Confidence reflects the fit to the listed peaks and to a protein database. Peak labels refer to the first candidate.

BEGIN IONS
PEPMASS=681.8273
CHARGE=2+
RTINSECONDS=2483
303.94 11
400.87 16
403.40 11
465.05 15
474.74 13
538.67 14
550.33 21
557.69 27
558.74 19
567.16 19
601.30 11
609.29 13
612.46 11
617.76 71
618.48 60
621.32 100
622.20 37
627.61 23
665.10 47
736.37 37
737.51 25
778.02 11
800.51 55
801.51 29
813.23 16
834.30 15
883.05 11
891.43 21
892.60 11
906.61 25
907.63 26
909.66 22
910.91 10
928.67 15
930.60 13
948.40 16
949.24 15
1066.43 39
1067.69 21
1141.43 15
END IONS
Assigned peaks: 303.94 -> y2 | 403.40 -> y3 | 550.33 -> y4 | 665.10 -> y5 | 736.37 -> y6 | 906.61 -> y8 | 1066.43 -> y9 | 617.76 -> y11 2+ | 813.23 -> b9 | 609.29 -> b7-H2O
Best hit: AGPAC(+57.02)GLADFVQ(+0.98)R
Probability: 98%
Lower-ranked matches: -
Modified residues: carbamidomethylation on C5 and deamidation on Q12
Elemental formula: C58H91N17O19S
Precursor error: +0.2 ppm
Matched intensity: 30%
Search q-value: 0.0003
Residues whose order the peaks leave open: A1-G2, P3-A4, G6-L7, Q12-R13

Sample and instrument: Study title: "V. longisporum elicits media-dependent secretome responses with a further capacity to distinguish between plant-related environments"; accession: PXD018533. Material from Verticillium longisporum was analysed. The study compares the secreted proteins (exoproteome) of the vascular plant pathogen Verticillium longisporum grown in different media, including non-plant media, pectin-rich simulated xylem medium and xylem sap extracted from Brassica napus. Pre-grown mycelium was shifted into each medium for four days, and supernatant proteins were analysed by gel-based label-free LC-MS/MS. The sample: strain: Vl43; material: culture supernatant (exoproteome); medium: simulated xylem medium; time: 4 days in test medium after 4 days pre-culture. The digesting enzyme was trypsin. Instrument: LTQ Orbitrap Velos; fragmentation: CID. Fragment tolerance: 0.5 m/z.